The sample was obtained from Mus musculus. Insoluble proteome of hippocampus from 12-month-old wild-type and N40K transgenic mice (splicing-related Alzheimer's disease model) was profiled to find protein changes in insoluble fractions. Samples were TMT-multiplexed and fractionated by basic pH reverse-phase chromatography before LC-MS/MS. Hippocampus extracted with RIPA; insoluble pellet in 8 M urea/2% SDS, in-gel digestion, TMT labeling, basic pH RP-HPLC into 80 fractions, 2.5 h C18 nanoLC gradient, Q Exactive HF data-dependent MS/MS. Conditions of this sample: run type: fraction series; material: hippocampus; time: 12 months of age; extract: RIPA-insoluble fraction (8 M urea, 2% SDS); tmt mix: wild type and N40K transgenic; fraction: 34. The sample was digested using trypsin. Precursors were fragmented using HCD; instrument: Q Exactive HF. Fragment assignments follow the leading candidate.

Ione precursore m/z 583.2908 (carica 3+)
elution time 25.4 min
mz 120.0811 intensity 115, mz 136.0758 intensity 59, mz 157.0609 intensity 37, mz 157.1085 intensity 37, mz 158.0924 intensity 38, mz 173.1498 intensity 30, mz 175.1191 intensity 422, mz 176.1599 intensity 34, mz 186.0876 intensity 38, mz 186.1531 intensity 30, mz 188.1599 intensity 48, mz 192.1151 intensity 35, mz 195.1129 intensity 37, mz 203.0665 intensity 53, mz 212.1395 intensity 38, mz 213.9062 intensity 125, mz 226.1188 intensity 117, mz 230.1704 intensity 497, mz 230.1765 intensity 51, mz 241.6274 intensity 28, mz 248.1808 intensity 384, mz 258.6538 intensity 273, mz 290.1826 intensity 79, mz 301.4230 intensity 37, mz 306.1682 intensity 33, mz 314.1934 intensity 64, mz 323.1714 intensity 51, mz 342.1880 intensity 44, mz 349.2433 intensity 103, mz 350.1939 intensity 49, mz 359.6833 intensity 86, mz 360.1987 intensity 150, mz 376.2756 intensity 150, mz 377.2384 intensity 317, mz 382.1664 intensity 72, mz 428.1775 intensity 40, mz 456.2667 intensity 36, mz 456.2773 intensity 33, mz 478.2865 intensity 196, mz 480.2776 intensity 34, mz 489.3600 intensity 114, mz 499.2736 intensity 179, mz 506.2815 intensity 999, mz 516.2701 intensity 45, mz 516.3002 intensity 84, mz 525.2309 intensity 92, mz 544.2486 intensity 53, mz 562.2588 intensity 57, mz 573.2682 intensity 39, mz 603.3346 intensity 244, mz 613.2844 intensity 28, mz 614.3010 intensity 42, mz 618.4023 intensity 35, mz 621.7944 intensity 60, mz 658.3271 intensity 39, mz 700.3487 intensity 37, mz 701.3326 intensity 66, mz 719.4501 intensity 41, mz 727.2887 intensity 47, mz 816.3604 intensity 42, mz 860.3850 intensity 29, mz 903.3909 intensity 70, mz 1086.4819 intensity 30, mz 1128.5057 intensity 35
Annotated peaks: [(175.1191, "y1"), (516.3002, "y4"), (258.6538, "y4(2+)"), (359.6833, "y6(2+)"), (573.2682, "y10(2+)"), (621.7944, "y11(2+)"), (377.2384, "b1"), (506.2815, "b2"), (603.3346, "b3"), (157.1085, "y1-H2O"), (158.0924, "y1-NH3"), (314.1934, "y2-NH3"), (499.2736, "y4-NH3"), (614.3010, "y5-NH3"), (700.3487, "y6-H2O"), (701.3326, "y6-NH3"), (816.3604, "y7-NH3"), (903.3909, "y8-NH3"), (1128.5057, "y10-NH3"), (613.2844, "y11-NH3(2+)"), (349.2433, "a1"), (478.2865, "a2"), (186.0876, "internal GQ"), (195.1129, "internal PP"), (203.0665, "internal SD"), (226.1188, "internal PQ"), (323.1714, "internal PPQ"), (342.1880, "internal GQR"), (428.1775, "internal PQSD"), (525.2309, "internal PPQSD"), (120.0811, "imm F"), (230.1704, "whole tag")]
Best candidate: [TMT6plex]-FEPPQSDSDGQRR - 0.99
PTMs: a TMT 6/10/11-plex tag on the N-terminus | Calculated monoisotopic mass: 1746.8488 Da | Precursor error: +1.0 ppm | Protein's organism: Mus musculus | Neutral mass: 1746.851 Da | Order not shown by the fragments: P4-D7, S8-D9, G10-R12